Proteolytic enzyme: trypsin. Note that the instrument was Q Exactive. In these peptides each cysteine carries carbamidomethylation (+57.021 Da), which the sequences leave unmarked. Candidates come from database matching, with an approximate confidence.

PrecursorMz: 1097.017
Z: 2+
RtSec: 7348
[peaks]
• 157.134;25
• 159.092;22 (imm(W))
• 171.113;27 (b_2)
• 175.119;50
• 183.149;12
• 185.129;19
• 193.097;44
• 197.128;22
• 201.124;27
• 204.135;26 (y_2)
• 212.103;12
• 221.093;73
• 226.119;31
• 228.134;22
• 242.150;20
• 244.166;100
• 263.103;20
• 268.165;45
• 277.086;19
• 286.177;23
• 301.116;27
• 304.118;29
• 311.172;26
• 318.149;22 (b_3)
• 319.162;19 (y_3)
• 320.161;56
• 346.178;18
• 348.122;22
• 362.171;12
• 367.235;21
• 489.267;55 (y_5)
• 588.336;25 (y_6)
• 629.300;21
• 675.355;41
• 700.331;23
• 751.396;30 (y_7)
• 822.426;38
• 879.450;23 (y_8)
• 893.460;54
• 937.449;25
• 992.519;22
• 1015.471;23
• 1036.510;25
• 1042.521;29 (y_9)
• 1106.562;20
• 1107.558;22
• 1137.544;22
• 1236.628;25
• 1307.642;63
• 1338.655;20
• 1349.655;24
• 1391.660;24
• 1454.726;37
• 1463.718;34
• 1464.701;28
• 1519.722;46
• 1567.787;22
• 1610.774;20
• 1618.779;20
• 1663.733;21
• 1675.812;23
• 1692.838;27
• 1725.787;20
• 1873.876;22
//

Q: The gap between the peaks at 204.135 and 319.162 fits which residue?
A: Delta = 115.027; match: aspartate (D) (residue mass 115.027).

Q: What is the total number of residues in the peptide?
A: Peptide length = 20 residues.

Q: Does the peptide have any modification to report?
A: Yes. Mods: oxidation on M3 and oxidation on M10.

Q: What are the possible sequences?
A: VAM(+15.99)EAGVGSM(+15.99)WYQYVGLDGK, firm

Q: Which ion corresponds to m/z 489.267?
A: m/z 489.267 corresponds to y_5, i.e. the last 5 residues (GLDGK), charge 1+.

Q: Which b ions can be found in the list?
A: b2 and b3.

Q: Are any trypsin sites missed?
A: Zero missed sites.